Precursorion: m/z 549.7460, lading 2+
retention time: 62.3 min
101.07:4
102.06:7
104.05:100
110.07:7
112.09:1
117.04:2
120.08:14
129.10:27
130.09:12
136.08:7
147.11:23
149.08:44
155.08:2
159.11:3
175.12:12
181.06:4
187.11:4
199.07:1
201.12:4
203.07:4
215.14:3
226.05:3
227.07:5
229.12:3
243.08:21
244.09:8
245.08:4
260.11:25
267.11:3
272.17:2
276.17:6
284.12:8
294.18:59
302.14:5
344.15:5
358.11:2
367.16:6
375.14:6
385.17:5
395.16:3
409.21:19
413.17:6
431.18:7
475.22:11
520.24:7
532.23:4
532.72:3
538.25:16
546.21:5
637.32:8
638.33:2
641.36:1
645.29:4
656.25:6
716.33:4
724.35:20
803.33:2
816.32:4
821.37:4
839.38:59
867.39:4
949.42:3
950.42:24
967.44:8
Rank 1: MQDSVEDFK
Confidence: high
Calculated monoisotopic mass: 1097.4699 Da; Explained intensity: 78%; Neutral mass: 1097.477 Da; Residues whose order the peaks leave open: none
Peak identities: 101.07 [immonium Q] | 102.06 [immonium E] | 104.05 [immonium M] | 120.08 [immonium F] | 129.10 [y_1-H2O] | 130.09 [y_1-NH3] | 147.11 [y_1] | 159.11 [int SV-CO] | 187.11 [int SV] | 201.12 [int VE-CO] | 203.07 [int DS] | 227.07 [int ED-H2O] | 229.12 [int VE] | 243.08 [b_2-NH3] | 244.09 [int QD] | 245.08 [int ED] | 260.11 [b_2] | 276.17 [y_2-H2O] | 284.12 [int DSV-H2O] | 294.18 [y_2] | 302.14 [int DSV] | 344.15 [int VED] | 358.11 [b_3-NH3] | 375.14 [b_3] | 409.21 [y_3] | 431.18 [int DSVE] | 475.22 [y_8-H2O(2+)] | 520.24 [y_4-H2O] | 538.25 [y_4] | 637.32 [y_5] | 724.35 [y_6] | 821.37 [y_7-H2O] | 839.38 [y_7] | 949.42 [y_8-H2O] | 950.42 [y_8-NH3] | 967.44 [y_8]

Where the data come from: The sample was prepared from Homo sapiens. Sample conditions: method: Q Exactive, LC-MS/MS. These are HCD spectra.